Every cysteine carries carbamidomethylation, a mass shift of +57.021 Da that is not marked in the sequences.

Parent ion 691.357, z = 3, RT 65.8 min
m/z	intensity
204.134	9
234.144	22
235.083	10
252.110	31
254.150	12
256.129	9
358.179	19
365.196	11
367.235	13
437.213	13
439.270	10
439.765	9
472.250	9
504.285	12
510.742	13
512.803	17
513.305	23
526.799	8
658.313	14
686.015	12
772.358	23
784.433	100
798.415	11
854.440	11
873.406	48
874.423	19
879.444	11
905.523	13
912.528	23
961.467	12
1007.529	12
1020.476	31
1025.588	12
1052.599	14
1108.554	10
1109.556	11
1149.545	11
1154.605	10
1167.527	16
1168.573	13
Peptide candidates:
* NHLKLEGLFFTNGEHTSK (99%)
PTMs: none
Elemental formula: C93H142N26O28
Calculated monoisotopic mass: 2071.0487 Da
Matched intensity: 43%
Cleavages seen: 9 of 17
Residues the ladder does not order: N1-H2, K4-L8, G13-E14, H15-T16, S17-K18
Labelled peaks: {"y2": 234.144, "b2-NH3": 235.083, "b2": 252.110, "b3": 365.196, "y8^2": 437.213, "y4": 472.250, "y9^2": 510.742, "b9^2": 526.799, "y6": 658.313, "y7": 772.358, "y15^2": 854.440, "y8": 873.406, "b8": 905.523, "y9": 1020.476, "b9": 1052.599, "y10-H2O": 1149.545, "y10": 1167.527}

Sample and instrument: Origin (species): Macaca mulatta. Experimental condition: material: depleted plasma; health: cortical injury of primary motor cortex; time: 14 days after injury (before second infusion). Protease used: trypsin. Fragmentation by HCD; spectra measured on Orbitrap Fusion Lumos.